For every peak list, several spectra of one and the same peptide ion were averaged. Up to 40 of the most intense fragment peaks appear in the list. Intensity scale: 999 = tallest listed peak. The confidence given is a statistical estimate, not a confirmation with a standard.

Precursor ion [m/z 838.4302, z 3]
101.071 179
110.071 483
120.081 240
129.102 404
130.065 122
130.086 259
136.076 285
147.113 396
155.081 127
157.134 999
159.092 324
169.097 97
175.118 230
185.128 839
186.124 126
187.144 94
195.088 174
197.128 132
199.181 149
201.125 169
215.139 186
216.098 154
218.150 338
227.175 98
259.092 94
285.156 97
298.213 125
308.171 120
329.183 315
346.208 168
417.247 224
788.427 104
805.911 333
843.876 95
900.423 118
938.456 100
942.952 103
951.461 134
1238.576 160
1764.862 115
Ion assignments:
  147.113 y1 +K
  218.150 y2 +A
  346.208 y3 +Q
  417.247 y4 +A
  938.456 y8
  1238.576 y10 +NW
  1764.862 y15
  951.461 y16²⁺ +H
  185.128 b2 +AL
  298.213 b3 +L
  129.102 y1-H2O
  130.086 y1-NH3
  201.125 y2-NH3
  329.183 y3-NH3
  942.952 y16-NH3²⁺
  157.134 a2
  187.144 internal LT-CO
  195.088 internal HG
  197.128 internal LT-H2O
  199.181 internal LL-CO
  215.139 internal LT
  216.098 internal TN
  227.175 internal LL
  285.156 internal GLN
  308.171 internal HGL
  101.071 imm. Q
  110.071 imm. H
  159.092 imm. W
Best hit: ALLTNVHGLNLENWQEELAQAK plus a sodium ion in place of a proton (+21.982 Da), site not determined
Reliability: very likely
Alternative assignments: none in contention
Source protein: Bifunctional aspartokinase/homoserine dehydrogenase 1 (thrA, P00561)

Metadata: This sample is of Escherichia coli origin. Fragmented using HCD.